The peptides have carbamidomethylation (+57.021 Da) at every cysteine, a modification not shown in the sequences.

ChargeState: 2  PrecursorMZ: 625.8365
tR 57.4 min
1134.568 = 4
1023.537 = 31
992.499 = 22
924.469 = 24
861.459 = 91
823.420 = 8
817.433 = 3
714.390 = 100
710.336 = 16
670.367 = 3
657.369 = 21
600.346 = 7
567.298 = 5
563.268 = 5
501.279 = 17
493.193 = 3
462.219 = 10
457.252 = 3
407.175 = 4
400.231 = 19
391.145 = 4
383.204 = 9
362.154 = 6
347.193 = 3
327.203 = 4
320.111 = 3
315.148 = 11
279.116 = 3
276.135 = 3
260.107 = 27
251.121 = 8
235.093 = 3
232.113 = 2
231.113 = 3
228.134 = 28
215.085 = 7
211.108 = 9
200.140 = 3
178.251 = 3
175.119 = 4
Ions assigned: 200.140 (a2) | 211.108 (b2-NH3) | 228.134 (b2) | 327.203 (b3) | 347.193 (y3) | 462.219 (y4) | 493.193 (internal FTDE) | 563.268 (y5) | 567.298 (y10-H2O^2) | 710.336 (y6) | 823.420 (y7) | 924.469 (y8) | 1023.537 (y9) | 1134.568 (y10-NH3)
Candidates:
- VQVTIFTDEAK - 99%
PTMs: none; Formula: C56H91N13O19; Calculated mass: 1249.6554 Da; Share of listed intensity explained: 28%; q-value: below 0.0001; Observed mass: 1249.658 Da
Likely co-fragmented peptide: AGMMFGGVTPGAR, charge 2, m/z 626.30; its peaks: 175.119 (y1) | 260.107 (b3) | 391.145 (b4) | 400.231 (y4) | 501.279 (y5) | 600.346 (y6) | 657.369 (y7) | 714.390 (y8) | 861.459 (y9) | 992.499 (y10)

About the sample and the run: Organism(s): Moorella thermoacetica ATCC 39073. The sample: strain: ATCC 39073. Cleaved with trypsin. Acquisition details: instrument Orbitrap Fusion Lumos, fragmentation HCD.